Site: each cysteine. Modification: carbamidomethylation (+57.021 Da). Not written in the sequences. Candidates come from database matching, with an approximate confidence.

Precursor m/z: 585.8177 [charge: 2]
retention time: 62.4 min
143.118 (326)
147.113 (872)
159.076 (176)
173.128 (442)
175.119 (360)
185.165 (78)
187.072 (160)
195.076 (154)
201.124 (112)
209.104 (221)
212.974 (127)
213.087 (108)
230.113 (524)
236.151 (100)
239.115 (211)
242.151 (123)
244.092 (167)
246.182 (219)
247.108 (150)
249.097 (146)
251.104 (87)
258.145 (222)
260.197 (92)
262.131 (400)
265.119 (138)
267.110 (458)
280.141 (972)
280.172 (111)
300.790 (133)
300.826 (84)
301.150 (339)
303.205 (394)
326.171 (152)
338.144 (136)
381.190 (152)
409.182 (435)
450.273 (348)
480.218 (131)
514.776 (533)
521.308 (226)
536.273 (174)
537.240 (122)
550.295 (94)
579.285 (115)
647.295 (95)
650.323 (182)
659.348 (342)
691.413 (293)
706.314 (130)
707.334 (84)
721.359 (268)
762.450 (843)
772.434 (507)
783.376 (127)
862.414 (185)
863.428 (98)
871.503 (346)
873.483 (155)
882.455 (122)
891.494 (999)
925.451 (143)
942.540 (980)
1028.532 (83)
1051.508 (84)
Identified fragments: y1 (147.113), int. AH (209.104), int. HE-CO (239.115), int. AGL (242.151), y2 (246.182), int. HE-H2O (249.097), b3-H2O (262.131), int. HE (267.110), b3 (280.141), y3 (303.205), int. AHE (338.144), a4 (381.190), b4 (409.182), y4 (450.273), b5 (480.218), y10^2+ (514.776), y5 (521.308), b6 (537.240), y11^2+ (550.295), b7 (650.323), y7 (691.413), b8 (721.359), y8 (762.450), y9-H2O (873.483), y9 (891.494), b10 (925.451)
Proposed peptide: AAHEAGLAFGVK
Match confidence: secure
Cleavages seen: 11 of 11 | Taxon: Rattus norvegicus | Precursor neutral mass: 1169.621 Da

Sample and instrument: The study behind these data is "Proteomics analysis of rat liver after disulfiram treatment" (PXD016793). The sample comes from Rattus norvegicus. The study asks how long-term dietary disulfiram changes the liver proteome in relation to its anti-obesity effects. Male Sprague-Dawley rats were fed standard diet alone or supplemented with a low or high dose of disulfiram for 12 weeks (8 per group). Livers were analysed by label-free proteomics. Conditions of this sample: strain: Sprague-Dawley; material: liver; treatment: none (standard diet alone); dose: 0 mg/kg body weight; medium: standard diet; time: 12 weeks. The enzyme used for digestion was trypsin. MS2 spectra: HCD, acquired on Q Exactive.